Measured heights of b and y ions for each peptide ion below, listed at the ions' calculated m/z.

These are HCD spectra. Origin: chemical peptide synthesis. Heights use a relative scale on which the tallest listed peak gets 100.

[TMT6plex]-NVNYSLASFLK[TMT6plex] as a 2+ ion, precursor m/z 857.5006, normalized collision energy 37
m/z 344.213, intensità 96 b1
m/z 376.276, intensità 100 y1
m/z 443.282, intensità 44 b2
m/z 489.360, intensità 42 y2
m/z 557.324, intensità 62 b3
m/z 636.428, intensità 32 y3
m/z 720.388, intensità 38 b4
m/z 723.460, intensità 51 y4
m/z 794.497, intensità 43 y5
m/z 807.420, intensità 52 b5
m/z 907.581, intensità 22 y6
m/z 920.504, intensità 36 b6
m/z 991.541, intensità 38 b7
m/z 994.613, intensità 35 y7
m/z 1078.573, intensità 28 b8
m/z 1157.677, intensità 18 y8
m/z 1225.641, intensità 11 b9
m/z 1271.720, intensità 24 y9
m/z 1338.725, intensità 10 b10
m/z 1370.788, intensità 11 y10

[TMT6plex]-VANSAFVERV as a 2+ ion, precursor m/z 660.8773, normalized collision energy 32
m/z 118.086, intensità 3 y1
m/z 274.187, intensità 67 y2
m/z 325.187, intensità 2 y5 2+
m/z 329.239, intensità 100 b1
m/z 400.276, intensità 34 b2
m/z 403.230, intensità 7 y3
m/z 502.298, intensità 5 y4
m/z 514.319, intensità 16 b3
m/z 601.351, intensità 16 b4
m/z 602.338, intensità 67 b9 2+
m/z 649.367, intensità 5 y5
m/z 672.388, intensità 49 b5
m/z 720.404, intensità 6 y6
m/z 807.436, intensità 7 y7
m/z 819.456, intensità 42 b6
m/z 918.525, intensità 19 b7
m/z 921.479, intensità 12 y8
m/z 992.516, intensità 41 y9
m/z 1047.567, intensità 18 b8

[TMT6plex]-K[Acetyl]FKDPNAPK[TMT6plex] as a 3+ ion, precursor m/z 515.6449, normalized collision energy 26
m/z 237.168, intensità 15 y2 2+
m/z 272.686, intensità 2 y3 2+
m/z 338.223, intensità 5 b3 2+
m/z 376.276, intensità 8 y1
m/z 378.234, intensità 37 y5 2+
m/z 395.737, intensità 38 b4 2+
m/z 435.748, intensità 1 y6 2+
m/z 444.263, intensità 4 b5 2+
m/z 473.328, intensità 100 y2
m/z 501.285, intensità 26 b6 2+
m/z 536.803, intensità 59 b7 2+
m/z 544.366, intensità 20 y3
m/z 658.409, intensità 5 y4
m/z 675.439, intensità 3 b3
m/z 755.461, intensità 11 y5
m/z 790.466, intensità 23 b4
m/z 1072.599, intensità 2 b7

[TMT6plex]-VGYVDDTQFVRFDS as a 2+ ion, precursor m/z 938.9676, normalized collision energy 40
m/z 329.239, intensità 100 b1
m/z 368.145, intensità 5 y3
m/z 386.260, intensità 83 b2
m/z 524.246, intensità 21 y4
m/z 549.323, intensità 95 b3
m/z 623.315, intensità 12 y5
m/z 648.392, intensità 51 b4
m/z 755.399, intensità 6 b11 2+
m/z 763.419, intensità 57 b5
m/z 770.383, intensità 11 y6
m/z 878.446, intensità 83 b6
m/z 886.446, intensità 10 b13 2+
m/z 898.442, intensità 8 y7
m/z 979.493, intensità 23 b7
m/z 999.489, intensità 77 y8
m/z 1107.552, intensità 26 b8
m/z 1114.516, intensità 38 y9
m/z 1229.543, intensità 8 y10
m/z 1254.620, intensità 9 b9
m/z 1328.612, intensità 4 y11
m/z 1353.689, intensità 3 b10
m/z 1491.675, intensità 3 y12
m/z 1548.697, intensità 8 y13

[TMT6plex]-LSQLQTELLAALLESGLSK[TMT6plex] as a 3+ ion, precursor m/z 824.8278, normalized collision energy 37
m/z 343.254, intensità 48 b1
m/z 376.276, intensità 100 y1
m/z 463.308, intensità 97 y2
m/z 558.345, intensità 17 b3
m/z 576.392, intensità 34 y3
m/z 633.413, intensità 86 y4
m/z 671.429, intensità 24 b4
m/z 720.445, intensità 83 y5
m/z 799.488, intensità 45 b5
m/z 849.488, intensità 69 y6
m/z 900.535, intensità 14 b6
m/z 901.527, intensità 3 y15 2+
m/z 962.572, intensità 41 y7
m/z 1029.578, intensità 72 b7
m/z 1065.615, intensità 21 y18 2+
m/z 1075.656, intensità 14 y8
m/z 1142.662, intensità 55 b8
m/z 1146.693, intensità 10 y9
m/z 1217.730, intensità 7 y10
m/z 1255.746, intensità 17 b9
m/z 1326.783, intensità 14 b10
m/z 1397.820, intensità 14 b11

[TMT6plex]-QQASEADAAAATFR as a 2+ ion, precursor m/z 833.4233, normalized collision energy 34
m/z 175.119, intensità 38 y1
m/z 322.187, intensità 9 y2
m/z 358.229, intensità 76 b1
m/z 423.235, intensità 8 y3
m/z 486.287, intensità 46 b2
m/z 494.272, intensità 8 y4
m/z 557.324, intensità 31 b3
m/z 565.309, intensità 7 y5
m/z 636.346, intensità 6 y6
m/z 644.357, intensità 14 b4
m/z 707.383, intensità 100 y7
m/z 773.399, intensità 21 b5
m/z 822.410, intensità 8 y8
m/z 844.436, intensità 9 b6
m/z 893.448, intensità 17 y9
m/z 959.463, intensità 42 b7
m/z 1022.490, intensità 5 y10
m/z 1030.500, intensità 9 b8
m/z 1101.537, intensità 11 b9
m/z 1109.522, intensità 15 y11
m/z 1172.574, intensità 8 b10
m/z 1180.559, intensità 16 y12
m/z 1243.612, intensità 5 b11
m/z 1308.618, intensità 16 y13
m/z 1344.659, intensità 2 b12
m/z 1491.728, intensità 2 b13

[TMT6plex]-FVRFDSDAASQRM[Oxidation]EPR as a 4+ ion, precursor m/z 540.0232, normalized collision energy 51
m/z 175.119, intensità 51 y1
m/z 272.172, intensità 100 y2
m/z 316.708, intensità 10 b3 2+
m/z 377.239, intensità 28 b1
m/z 401.214, intensità 3 y3
m/z 447.755, intensità 21 b5 2+
m/z 476.307, intensità 12 b2
m/z 491.271, intensità 3 b6 2+
m/z 537.281, intensità 1 b12 3+
m/z 548.785, intensità 42 b7 2+
m/z 584.303, intensità 8 b8 2+
m/z 619.822, intensità 3 b9 2+
m/z 663.338, intensità 2 b10 2+
m/z 727.367, intensità 2 b11 2+
m/z 1096.562, intensità 2 b7

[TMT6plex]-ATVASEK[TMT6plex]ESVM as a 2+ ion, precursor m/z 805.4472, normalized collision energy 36
m/z 150.058, intensità 3 y1
m/z 249.127, intensità 3 y2
m/z 301.207, intensità 100 b1
m/z 402.255, intensità 93 b2
m/z 501.323, intensità 64 b3
m/z 572.361, intensità 54 b4
m/z 573.350, intensità 36 b7 2+
m/z 637.871, intensità 64 b8 2+
m/z 659.393, intensità 27 b5
m/z 681.387, intensità 81 b9 2+
m/z 730.922, intensità 34 b10 2+
m/z 788.435, intensità 27 b6
m/z 822.459, intensità 27 y5
m/z 951.502, intensità 7 y6
m/z 1038.534, intensità 17 y7
m/z 1109.571, intensità 24 y8
m/z 1208.639, intensità 10 y9
m/z 1274.736, intensità 2 b8
m/z 1309.687, intensità 10 y10

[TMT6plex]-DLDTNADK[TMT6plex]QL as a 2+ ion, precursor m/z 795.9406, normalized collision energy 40
m/z 260.160, intensità 1 y2
m/z 345.197, intensità 100 b1
m/z 458.281, intensità 20 b2
m/z 573.308, intensità 86 b3
m/z 617.418, intensità 57 y3
m/z 666.364, intensità 8 b8 2+
m/z 674.356, intensità 15 b4
m/z 730.393, intensità 5 b9 2+
m/z 732.445, intensità 11 y4
m/z 788.399, intensità 23 b5
m/z 803.482, intensità 8 y5
m/z 859.436, intensità 13 b6
m/z 917.525, intensità 6 y6
m/z 974.463, intensità 37 b7
m/z 1018.573, intensità 11 y7
m/z 1133.600, intensità 5 y8
m/z 1246.684, intensità 3 y9

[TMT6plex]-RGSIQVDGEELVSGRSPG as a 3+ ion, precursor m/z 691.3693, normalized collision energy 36
m/z 173.092, intensità 39 y2
m/z 260.124, intensità 8 y3
m/z 265.666, intensità 4 b3 2+
m/z 386.237, intensità 47 b5 2+
m/z 435.772, intensità 14 b6 2+
m/z 473.247, intensità 12 y5
m/z 493.285, intensità 100 b7 2+
m/z 521.796, intensità 12 b8 2+
m/z 560.279, intensità 61 y6
m/z 586.317, intensità 49 b9 2+
m/z 643.409, intensità 10 b4
m/z 650.838, intensità 63 b10 2+
m/z 659.347, intensità 53 y7
m/z 707.380, intensità 27 b11 2+
m/z 756.915, intensità 8 b12 2+
m/z 771.467, intensità 18 b5
m/z 772.431, intensità 33 y8
m/z 800.431, intensità 4 b13 2+
m/z 870.536, intensità 6 b6
m/z 901.474, intensità 22 y9
m/z 950.508, intensità 4 b16 2+
m/z 985.563, intensità 6 b7
m/z 1087.538, intensità 27 y11
m/z 1171.627, intensità 4 b9
m/z 1202.565, intensità 14 y12
m/z 1300.669, intensità 6 b10
m/z 1301.633, intensità 8 y13